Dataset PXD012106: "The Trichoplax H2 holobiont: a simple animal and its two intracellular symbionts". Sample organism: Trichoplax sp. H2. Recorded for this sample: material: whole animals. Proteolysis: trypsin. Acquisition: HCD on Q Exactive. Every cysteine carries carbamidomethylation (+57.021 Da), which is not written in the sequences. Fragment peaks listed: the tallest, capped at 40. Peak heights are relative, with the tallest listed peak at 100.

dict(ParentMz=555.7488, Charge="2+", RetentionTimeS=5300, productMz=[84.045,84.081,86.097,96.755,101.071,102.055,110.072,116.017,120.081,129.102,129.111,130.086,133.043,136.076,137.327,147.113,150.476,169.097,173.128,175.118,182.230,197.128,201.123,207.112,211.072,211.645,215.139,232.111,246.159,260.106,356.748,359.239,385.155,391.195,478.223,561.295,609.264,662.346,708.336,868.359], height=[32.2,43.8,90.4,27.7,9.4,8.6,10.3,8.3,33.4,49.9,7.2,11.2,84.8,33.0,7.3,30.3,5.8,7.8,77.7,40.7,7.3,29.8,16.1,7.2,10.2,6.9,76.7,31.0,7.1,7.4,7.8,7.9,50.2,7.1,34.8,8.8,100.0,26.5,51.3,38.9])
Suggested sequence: EICVMSSER
P(correct): 99%
Chemical formula: C43H75N13O17S2; Matched intensity: 57%; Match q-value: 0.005; Protein: Death domain-containing protein (TRIADDRAFT_24276, B3RVS2); Position in protein: 134-142; Measured neutral mass: 1109.483 Da
Ions assigned: 175.118: y_1, 391.195: y_3, 478.223: y_4, 609.264: y_5, 708.336: y_6, 868.359: y_7, 385.155: b_3-H2O, 102.055: a_1, 215.139: a_2, 232.111: internal-CV-CO, 260.106: internal-CV, 84.045: imm. E-H2O, 86.097: imm. L/I, 133.043: imm. C(cam)